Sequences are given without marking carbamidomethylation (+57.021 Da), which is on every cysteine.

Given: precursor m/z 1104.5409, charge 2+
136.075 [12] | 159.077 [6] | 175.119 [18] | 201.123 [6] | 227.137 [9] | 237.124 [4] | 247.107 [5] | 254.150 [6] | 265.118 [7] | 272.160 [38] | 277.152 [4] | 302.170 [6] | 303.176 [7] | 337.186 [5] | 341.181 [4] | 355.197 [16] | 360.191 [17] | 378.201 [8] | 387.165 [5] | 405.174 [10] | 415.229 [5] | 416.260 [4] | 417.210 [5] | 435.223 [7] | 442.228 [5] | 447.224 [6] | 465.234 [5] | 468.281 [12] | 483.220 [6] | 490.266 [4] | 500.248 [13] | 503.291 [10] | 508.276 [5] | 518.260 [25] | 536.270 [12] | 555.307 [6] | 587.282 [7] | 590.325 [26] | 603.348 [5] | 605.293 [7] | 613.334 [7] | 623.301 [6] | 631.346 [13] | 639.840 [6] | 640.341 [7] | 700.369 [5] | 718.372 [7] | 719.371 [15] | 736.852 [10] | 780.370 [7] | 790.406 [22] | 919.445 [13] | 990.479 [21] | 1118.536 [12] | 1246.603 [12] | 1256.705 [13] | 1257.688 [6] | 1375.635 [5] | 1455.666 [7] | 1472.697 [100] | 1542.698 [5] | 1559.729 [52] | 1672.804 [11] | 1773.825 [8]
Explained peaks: {"136.08": "immonium Y", "159.08": "b2", "175.12": "y1", "201.12": "int(LS)", "237.12": "int(YT-CO)", "247.11": "int(YT-H2O)", "254.15": "b3-H2O", "265.12": "int(YT)", "272.16": "b3", "277.15": "int(IY)", "302.17": "int(TLS)", "303.18": "y2", "360.19": "int(IYT-H2O)", "378.20": "int(IYT)", "416.26": "y3", "417.21": "b4-H2O", "435.22": "b4", "465.23": "int(YTLS)", "483.22": "int(PEQQ)", "503.29": "y4", "508.28": "a5", "518.26": "b5-H2O", "536.27": "b5", "590.33": "y5", "631.35": "b6-H2O", "718.37": "b7-H2O", "719.37": "y6", "736.85": "y13 2+", "780.37": "y14 2+", "790.41": "y7", "919.45": "y8", "990.48": "y9", "1118.54": "y10", "1246.60": "y11", "1375.64": "y12", "1455.67": "y13-NH3", "1472.70": "y13", "1542.70": "y14-NH3", "1559.73": "y14", "1672.80": "y15"}
Proposed sequence: SAIYTLSPEQQAEAESSLQR
Conf.: confident
Elemental formula: C93H150N26O36
Precursor mass error: -1.5 ppm
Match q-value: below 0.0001
Order not shown by the fragments: S1-A2

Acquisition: Proteins were digested with trypsin. Instrument used: Q Exactive. Fragmentation used: HCD.